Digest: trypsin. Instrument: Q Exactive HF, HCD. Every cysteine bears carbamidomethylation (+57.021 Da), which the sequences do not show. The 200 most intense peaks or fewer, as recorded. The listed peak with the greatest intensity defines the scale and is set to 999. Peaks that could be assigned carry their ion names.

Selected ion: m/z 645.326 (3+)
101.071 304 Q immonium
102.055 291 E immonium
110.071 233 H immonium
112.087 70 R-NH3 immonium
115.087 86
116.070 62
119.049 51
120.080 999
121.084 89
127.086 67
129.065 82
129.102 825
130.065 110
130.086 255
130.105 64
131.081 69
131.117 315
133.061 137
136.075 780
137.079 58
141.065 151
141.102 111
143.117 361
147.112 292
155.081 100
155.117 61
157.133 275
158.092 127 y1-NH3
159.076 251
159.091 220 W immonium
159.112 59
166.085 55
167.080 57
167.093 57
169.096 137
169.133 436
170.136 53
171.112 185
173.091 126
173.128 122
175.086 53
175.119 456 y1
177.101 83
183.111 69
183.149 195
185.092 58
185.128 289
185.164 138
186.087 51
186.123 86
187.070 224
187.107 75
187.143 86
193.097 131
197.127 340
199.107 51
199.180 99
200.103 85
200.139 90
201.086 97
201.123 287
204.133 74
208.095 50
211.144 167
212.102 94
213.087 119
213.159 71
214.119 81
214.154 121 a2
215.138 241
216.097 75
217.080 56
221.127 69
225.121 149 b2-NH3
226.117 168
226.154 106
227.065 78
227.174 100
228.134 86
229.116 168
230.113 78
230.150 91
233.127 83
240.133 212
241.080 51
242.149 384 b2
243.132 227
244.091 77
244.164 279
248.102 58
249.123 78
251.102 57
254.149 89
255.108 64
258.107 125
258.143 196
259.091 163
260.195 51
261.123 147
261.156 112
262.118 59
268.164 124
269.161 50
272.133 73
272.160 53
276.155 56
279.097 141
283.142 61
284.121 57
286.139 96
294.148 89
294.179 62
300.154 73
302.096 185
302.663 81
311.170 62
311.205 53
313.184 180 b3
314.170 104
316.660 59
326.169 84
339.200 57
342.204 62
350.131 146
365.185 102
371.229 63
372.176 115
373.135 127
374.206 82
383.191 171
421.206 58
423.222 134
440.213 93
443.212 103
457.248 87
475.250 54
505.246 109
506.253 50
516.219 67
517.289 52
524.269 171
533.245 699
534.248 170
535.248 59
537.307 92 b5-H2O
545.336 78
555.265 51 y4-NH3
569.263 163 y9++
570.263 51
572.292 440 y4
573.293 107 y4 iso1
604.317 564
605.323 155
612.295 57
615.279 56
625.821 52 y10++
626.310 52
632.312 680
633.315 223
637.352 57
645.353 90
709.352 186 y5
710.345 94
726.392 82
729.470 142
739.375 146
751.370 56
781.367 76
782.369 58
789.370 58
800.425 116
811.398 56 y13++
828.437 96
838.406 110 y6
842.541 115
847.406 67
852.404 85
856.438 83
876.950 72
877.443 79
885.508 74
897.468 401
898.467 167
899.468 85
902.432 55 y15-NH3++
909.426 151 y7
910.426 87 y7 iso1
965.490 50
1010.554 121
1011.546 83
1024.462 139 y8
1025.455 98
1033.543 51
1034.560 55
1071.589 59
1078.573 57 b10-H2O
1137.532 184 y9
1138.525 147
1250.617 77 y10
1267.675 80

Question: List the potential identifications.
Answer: IQALEEILDAEHPNWR, 99%